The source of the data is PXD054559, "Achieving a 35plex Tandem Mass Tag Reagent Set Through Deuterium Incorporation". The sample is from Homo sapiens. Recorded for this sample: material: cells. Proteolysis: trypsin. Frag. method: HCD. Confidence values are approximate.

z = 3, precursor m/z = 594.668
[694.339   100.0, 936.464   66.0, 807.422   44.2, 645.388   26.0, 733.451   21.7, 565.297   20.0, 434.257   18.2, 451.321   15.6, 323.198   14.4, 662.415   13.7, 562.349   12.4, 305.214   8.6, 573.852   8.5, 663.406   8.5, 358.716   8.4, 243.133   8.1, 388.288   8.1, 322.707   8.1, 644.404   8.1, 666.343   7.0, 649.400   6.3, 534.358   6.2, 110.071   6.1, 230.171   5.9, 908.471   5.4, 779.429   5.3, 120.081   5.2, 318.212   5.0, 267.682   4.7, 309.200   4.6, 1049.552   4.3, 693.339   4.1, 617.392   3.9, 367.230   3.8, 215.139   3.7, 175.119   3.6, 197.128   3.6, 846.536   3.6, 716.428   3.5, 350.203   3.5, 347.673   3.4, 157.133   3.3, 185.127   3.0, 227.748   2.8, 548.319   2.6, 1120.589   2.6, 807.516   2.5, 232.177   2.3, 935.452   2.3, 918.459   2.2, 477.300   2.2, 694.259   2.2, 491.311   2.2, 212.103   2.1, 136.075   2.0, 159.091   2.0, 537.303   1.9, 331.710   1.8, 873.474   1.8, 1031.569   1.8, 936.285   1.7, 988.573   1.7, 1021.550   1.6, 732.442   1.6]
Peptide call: [+304.2071]-EMELELAQT[-18.0106]K[+304.2071]
Estimated confidence: probable, 90%
Lower-ranked matches: none found
Modified residues: a TMTpro tag on the N-terminus, dehydration on T9 and a TMTpro tag on K10
Calculated mass: 1780.9890 Da
Bond coverage: 9 of 9
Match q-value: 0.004
Precursor neutral mass: 1780.982 Da
Residues the ladder does not order: none
Ion assignments:
  157.133 int LA-CO
  185.127 int LA
  212.103 int QT[-18.0106]
  215.139 int EL-CO
  243.133 int EL
  267.682 y2 2+
  305.214 intact tag
  322.707 y3-H2O 2+
  323.198 y3-NH3 2+
  331.710 y3 2+
  358.716 y4-NH3 2+
  367.230 y4 2+
  434.257 b1
  451.321 y1
  534.358 y2
  537.303 a2
  565.297 b2
  644.404 y3-H2O
  645.388 y3-NH3
  662.415 y3
  666.343 a3
  694.339 b3
  716.428 y4-NH3
  733.451 y4
  779.429 a4
  807.422 b4
  846.536 y5
  908.471 a5
  918.459 b5-H2O
  936.464 b5
  1021.550 a6
  1049.552 b6
  1120.589 b7